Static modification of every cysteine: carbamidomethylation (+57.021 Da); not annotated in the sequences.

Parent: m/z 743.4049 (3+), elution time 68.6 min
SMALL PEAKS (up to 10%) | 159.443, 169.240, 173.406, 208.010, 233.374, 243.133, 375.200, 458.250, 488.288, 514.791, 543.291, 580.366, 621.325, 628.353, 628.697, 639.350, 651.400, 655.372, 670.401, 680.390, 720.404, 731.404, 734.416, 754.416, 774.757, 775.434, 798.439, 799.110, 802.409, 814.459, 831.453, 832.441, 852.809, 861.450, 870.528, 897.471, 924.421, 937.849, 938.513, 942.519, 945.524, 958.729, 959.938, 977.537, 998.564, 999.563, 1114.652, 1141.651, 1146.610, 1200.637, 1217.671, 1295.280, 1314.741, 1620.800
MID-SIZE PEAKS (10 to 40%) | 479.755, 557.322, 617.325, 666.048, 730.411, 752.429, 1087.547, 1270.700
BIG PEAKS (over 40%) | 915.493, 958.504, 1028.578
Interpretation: IIHSSTLYLIEPMIELAER (confident)
Theoretical neutral mass: 2227.1922 Da
Error: +0.3 ppm
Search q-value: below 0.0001
Source protein: alanine--glyoxylate transaminase (davT2, A0A0D8FY66)
Position in protein: 73-91
Protein's organism: Ferrimicrobium acidiphilum
Precursor neutral mass: 2227.193 Da
Order taken from the database: I1-T6, A17-R19
Fragment assignments: int IE at 243.133 | y3 at 375.200 | b8^2 at 458.250 | y8^2 at 479.755 | y4 at 488.288 | b9^2 at 514.791 | y5 at 617.325 | b6 at 639.350 | y6 at 730.411 | b7-H2O at 734.416 | b7 at 752.429 | y7 at 861.450 | b8 at 915.493 | y8 at 958.504 | b9 at 1028.578 | y9 at 1087.547 | b10 at 1141.651 | y10 at 1200.637 | b11 at 1270.700

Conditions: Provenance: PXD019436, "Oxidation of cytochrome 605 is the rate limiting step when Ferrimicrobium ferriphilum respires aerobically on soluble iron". Sample origin: Ferrimicrobium acidiphilum DSM 19497. Recorded for this sample: strain: DSM 19497; material: cells. The digestion used trypsin. Precursors were fragmented using HCD; instrument: Orbitrap Fusion.